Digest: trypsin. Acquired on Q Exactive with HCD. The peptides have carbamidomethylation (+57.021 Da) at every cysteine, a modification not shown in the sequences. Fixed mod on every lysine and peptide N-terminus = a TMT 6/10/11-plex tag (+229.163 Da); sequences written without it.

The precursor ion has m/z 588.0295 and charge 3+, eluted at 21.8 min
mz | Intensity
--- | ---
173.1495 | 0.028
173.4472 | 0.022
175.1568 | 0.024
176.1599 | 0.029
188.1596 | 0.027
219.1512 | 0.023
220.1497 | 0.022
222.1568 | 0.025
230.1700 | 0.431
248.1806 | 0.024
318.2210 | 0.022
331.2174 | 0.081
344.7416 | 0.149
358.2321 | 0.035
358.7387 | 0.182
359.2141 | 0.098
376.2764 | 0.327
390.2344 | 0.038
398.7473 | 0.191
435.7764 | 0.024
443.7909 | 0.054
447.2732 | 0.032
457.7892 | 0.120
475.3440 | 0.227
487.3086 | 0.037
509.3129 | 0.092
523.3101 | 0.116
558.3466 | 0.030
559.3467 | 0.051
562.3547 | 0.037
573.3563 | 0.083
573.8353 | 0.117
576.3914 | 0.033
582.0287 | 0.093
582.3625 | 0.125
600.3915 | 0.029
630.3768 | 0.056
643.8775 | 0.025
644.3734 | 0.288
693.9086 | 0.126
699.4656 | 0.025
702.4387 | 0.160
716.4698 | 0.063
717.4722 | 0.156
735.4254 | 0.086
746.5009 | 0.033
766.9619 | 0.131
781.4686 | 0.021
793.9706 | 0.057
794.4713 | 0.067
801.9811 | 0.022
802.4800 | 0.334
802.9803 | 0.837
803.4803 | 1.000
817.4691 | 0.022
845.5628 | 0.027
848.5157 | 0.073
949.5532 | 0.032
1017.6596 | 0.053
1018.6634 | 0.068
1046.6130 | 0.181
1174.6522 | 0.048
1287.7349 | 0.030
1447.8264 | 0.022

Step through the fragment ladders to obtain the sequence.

Given a precursor m/z of 588.0295 and a charge of 3+, the neutral mass equals 1761.067 Da.

y series, read from the C-terminus, beginning at water plus a proton (19.018):
y1 376.2764: +357.2586 = K(+229.16)
y2 475.3440: +99.0676 = V
y4 717.4722: +242.1282 = a mass that would fit E + L/I
y5 848.5157: +131.0435 = M
y6 949.5532: +101.0375 = T
y7 1046.6130: +97.0598 = P
Last y ion to MH+: 715.46 = a mass that would fit E + K(+229.16), after taking off the terminal +229.16

b series read N-terminus first; origin at a proton (1.007):
b1 359.2141: +358.2068 = E with the terminal +229.16
b2 716.4698: +357.2557 = K(+229.16)
b ion 1174.6522: +458.1824 = a stretch that the mass alone does not identify
b ion 1287.7349: +113.0827 = L/I
From: last b ion; to: whole peptide (MH+ - H2O); difference: 456.33 = a mass that would fit K(+229.16) + V

b 1174.6522 plus y 717.4722 differs from the neutral mass plus two protons by 129.04 = E

EKPTMELVK, calculated mass 1761.068 Da, is the peptide that was matched. The steps do not tell L from I, so the letters chosen there are not shown by the ladders.

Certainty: 0.99
Annotated peaks: 230.17 whole tag, 376.28 y(1)+, 644.37 b(7)++, 475.34 y(2)+, 358.74 b(2)++, 1046.61 y(7)+, 702.44 y(8)++, 717.47 y(4)+, 693.91 b(8)++, 582.36 prec-H2O+++ iso1, 457.79 b(4)++, 523.31 b(5)++, 359.21 b(1)+, 582.03 prec-H2O+++, 331.22 a(1)+, 848.52 y(5)+, 716.47 b(2)+, 1174.65 b(6)+, 949.55 y(6)+, 1287.73 b(7)+, 699.47 y(4)-H2O+